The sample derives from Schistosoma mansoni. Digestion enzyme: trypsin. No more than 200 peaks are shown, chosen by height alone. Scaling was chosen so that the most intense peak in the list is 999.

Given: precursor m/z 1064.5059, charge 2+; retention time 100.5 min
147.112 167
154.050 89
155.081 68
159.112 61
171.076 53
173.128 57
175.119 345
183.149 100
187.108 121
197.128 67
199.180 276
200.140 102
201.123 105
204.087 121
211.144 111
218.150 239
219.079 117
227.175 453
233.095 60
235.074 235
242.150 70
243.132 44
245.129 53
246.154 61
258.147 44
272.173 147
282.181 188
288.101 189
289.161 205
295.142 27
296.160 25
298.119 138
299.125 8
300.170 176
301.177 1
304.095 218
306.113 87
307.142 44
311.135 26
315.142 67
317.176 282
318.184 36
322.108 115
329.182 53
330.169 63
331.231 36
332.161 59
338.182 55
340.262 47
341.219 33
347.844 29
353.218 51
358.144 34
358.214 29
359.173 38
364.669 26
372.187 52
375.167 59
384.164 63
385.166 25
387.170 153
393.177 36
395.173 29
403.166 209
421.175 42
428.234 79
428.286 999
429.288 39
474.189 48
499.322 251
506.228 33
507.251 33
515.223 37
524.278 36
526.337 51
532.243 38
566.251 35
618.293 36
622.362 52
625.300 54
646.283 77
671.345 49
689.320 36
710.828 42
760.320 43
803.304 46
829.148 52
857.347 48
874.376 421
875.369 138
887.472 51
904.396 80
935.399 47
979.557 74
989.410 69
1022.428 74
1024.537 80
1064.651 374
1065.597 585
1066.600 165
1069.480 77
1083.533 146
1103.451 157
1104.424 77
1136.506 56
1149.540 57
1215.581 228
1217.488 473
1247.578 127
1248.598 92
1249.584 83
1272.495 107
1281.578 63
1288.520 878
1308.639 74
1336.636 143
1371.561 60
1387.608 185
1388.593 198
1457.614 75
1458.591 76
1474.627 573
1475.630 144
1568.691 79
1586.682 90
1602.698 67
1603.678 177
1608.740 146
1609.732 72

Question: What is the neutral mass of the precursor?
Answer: 2126.997 Da [(m/z − 1.00728) × 2].

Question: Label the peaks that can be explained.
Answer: 175.119 (y1), 199.180 (a2), 227.175 (b2), 258.147 (internal-SVA), 289.161 (y2), 340.262 (b3), 372.187 (internal-SVAN), 515.223 (y4-NH3), 526.337 (b4), 532.243 (y4), 646.283 (y5), 760.320 (y6), 857.347 (y7-NH3), 874.376 (y7), 989.410 (y8), 1103.451 (y9), 1217.488 (y10), 1288.520 (y11), 1387.608 (y12), 1457.614 (y13-NH3), 1474.627 (y13), 1475.630 (y13 13C), 1602.698 (y14)

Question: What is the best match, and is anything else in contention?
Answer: LIIWQSVANNDNNNNENR (prob. 90%)

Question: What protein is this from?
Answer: Protein SEC13 homolog (A0A5K4F2P8), residues 249 to 266; it is shared, with other genes numbering 1.

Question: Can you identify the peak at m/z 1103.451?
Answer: Assignment for m/z 1103.451: y9, i.e. the last 9 residues (NDNNNNENR), charge 1+.

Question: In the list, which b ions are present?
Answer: b2, b3 and b4.